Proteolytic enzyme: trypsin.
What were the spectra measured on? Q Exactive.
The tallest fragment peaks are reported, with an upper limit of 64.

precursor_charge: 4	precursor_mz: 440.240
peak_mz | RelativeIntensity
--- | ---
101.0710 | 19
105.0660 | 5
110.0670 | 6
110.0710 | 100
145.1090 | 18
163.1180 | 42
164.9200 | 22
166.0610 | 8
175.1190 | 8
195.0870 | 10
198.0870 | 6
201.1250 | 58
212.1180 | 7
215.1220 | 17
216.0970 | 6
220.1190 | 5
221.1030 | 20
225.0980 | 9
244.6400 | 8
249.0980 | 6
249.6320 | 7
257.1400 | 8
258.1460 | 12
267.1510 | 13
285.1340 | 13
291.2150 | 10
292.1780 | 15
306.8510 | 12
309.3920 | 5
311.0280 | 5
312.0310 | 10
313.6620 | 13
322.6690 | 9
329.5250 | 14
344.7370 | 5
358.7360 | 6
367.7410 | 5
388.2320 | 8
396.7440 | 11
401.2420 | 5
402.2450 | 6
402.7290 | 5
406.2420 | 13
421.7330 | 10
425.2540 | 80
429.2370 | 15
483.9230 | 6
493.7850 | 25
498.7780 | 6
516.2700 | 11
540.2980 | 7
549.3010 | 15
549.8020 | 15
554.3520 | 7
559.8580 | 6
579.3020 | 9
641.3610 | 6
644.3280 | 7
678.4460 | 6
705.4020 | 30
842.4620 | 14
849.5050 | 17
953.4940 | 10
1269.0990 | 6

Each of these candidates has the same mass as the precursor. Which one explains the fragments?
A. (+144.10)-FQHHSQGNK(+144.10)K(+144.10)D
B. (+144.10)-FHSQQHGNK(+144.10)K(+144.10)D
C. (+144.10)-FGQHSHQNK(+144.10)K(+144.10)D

Option B.

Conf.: very strong, 99%
Peak identities:
* 110.0710 = Imm-H
* 425.2540 = y5 2+
* 493.7850 = y6 2+
* 101.0710 = Imm-Q
* 145.1090 = whole tag
* 849.5050 = y5
* 215.1220 = b2 2+
* 549.8020 = y7-NH3 2+ 13C
* 429.2370 = b2
* 549.3010 = y7-NH3 2+
* 292.1780 = b1
* 329.5250 = y6 3+
* 406.2420 = y2
* 313.6620 = b4-H2O 2+
* 516.2700 = b3
* 396.7440 = y4 2+
* 195.0870 = int. HG
* 225.0980 = int. HS
* 322.6690 = b4 2+
* 388.2320 = y2-H2O
* 249.6320 = b3-H2O 2+
* 644.3280 = b4
* 678.4460 = y3
* 216.0970 = int. SQ
* 198.0870 = int. SQ-H2O
* 401.2420 = a2